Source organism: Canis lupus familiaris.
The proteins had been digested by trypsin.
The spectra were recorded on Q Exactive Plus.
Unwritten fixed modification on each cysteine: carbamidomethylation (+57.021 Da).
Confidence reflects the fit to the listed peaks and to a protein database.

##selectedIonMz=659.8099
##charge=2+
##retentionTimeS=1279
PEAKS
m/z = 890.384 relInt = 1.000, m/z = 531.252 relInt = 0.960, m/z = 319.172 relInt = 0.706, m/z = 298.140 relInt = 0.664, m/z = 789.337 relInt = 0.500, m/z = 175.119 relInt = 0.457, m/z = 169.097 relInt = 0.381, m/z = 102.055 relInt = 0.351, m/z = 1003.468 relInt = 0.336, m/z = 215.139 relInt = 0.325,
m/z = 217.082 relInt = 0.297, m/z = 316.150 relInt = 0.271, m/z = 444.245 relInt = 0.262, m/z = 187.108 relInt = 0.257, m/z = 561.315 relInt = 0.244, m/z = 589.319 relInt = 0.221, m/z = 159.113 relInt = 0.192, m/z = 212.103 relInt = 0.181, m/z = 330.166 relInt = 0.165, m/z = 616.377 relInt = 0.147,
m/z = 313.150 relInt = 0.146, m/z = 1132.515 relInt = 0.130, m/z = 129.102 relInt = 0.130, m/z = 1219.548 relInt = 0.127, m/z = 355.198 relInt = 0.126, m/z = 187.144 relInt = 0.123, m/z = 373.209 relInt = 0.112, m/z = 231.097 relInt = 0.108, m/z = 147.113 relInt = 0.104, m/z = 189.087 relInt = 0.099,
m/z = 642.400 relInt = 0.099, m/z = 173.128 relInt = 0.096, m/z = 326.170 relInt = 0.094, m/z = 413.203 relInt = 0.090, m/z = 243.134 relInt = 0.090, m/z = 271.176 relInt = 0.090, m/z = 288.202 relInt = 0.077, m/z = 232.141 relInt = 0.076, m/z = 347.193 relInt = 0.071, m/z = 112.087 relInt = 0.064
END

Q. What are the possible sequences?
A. VSELTEEPDSGR (near certain, 99%)

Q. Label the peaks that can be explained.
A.
175.119 y1
232.141 y2
319.172 y3
531.252 y5
789.337 y7
890.384 y8
1003.468 y9
1132.515 y10
1219.548 y11
187.108 b2
316.150 b3
169.097 b2-H2O
298.140 b3-H2O
159.113 a2
187.144 int(LT-CO)
189.087 int(SE-CO)
215.139 int(LT)
217.082 int(SE)
231.097 int(TE)
243.134 int(EL)
330.166 int(SEL)
102.055 Imm-E
112.087 Imm-R-NH3

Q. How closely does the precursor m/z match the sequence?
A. +0.3 ppm, based on a calculated m/z of 659.8097.

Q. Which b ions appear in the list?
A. b2 and b3.

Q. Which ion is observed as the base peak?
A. The peak at m/z 890.384 is assigned to y8, which represents the last 8 residues (TEEPDSGR), charge 1+.